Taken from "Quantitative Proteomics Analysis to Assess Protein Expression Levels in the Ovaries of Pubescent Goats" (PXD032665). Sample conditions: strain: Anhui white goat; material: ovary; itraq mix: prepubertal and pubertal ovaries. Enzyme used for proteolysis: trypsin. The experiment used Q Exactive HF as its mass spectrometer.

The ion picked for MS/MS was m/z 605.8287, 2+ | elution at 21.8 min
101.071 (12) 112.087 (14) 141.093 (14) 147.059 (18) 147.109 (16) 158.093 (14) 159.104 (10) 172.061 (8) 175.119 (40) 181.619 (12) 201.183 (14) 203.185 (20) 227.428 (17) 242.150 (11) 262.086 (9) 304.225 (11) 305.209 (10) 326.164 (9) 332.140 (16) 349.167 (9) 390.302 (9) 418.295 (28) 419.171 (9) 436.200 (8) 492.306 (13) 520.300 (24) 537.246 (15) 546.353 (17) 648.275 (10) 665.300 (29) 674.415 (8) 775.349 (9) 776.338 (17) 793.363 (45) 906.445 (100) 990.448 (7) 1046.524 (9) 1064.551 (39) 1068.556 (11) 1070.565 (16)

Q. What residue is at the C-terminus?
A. The residue is arginine (R).

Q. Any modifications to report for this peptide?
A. Yes, the peptide carries an iTRAQ 8-plex tag on the N-terminus and propionamide on C6.

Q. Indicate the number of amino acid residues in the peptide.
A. It contains 7 residues.

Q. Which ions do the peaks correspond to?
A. {"y1+ +R": 175.119, "y2+ +C[+71.0371]": 349.167, "y3+ +S": 436.200, "y4+ +T": 537.246, "y5+ +Q": 665.300, "y6+ +Q": 793.363, "b1+ +[+304.2054]-L": 418.295, "b2+ +Q": 546.353, "b3+ +Q": 674.415, "y1-NH3+": 158.093, "y2-NH3+": 332.140, "y3-NH3+": 419.171, "y5-NH3+": 648.275, "y6-H2O+": 775.349, "y6-NH3+": 776.338, "a1+": 390.302, "Imm-Q": 101.071, "Imm-R-NH3": 112.087}

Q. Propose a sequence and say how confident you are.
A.
1. [+304.2054]-LQQTSC[+71.0371]R (good, 90%)

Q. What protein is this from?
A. Retinoic acid receptor responder protein 2 (RARRES2, A0A0K0QVA4), residues 72 to 78.

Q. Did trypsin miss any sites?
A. It has none.

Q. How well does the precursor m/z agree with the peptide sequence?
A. m/z calculated: 605.8294. Resulting error: -1.2 ppm.